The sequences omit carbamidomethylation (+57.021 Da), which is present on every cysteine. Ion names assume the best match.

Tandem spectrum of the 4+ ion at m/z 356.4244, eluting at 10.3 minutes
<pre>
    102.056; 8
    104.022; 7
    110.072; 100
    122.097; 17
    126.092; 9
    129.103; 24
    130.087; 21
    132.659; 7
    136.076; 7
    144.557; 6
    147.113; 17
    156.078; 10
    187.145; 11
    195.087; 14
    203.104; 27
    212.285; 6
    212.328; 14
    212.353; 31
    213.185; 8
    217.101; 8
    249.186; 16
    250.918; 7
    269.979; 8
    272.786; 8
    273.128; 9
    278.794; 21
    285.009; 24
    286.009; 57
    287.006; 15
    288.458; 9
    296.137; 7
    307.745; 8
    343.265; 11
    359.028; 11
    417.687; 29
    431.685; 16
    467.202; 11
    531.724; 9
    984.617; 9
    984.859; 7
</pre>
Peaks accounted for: y1 +K (147.11) | b2 +HG (195.09) | b3 +T (296.14) | b4++ +H (217.10) | b7++ +EYH (431.69) | b8++ +A (467.20) | b9++ +E (531.72) | y1-H2O (129.10) | y1-NH3 (130.09) | Imm-E (102.06) | Imm-H (110.07) | Imm-Y (136.08)
Top candidate: HGTHEYHAETIK (99%)
Formula: C62H91N19O20; Monoisotopic mass: 1421.6688 Da; Precursor mass error: -0.2 ppm; Matched intensity: 38%; Bonds covered: 7 of 11; From protein: Pyruvate kinase PKM (PKM, P14618); Location: 78-89; Species: Homo sapiens; Order not shown by the fragments: H1-G2, E5-H7, T10-I11

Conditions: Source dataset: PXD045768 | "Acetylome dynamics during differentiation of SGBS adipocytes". This sample is of Homo sapiens origin. Protease for the digest: trypsin. Analysis was carried out on Q Exactive HF.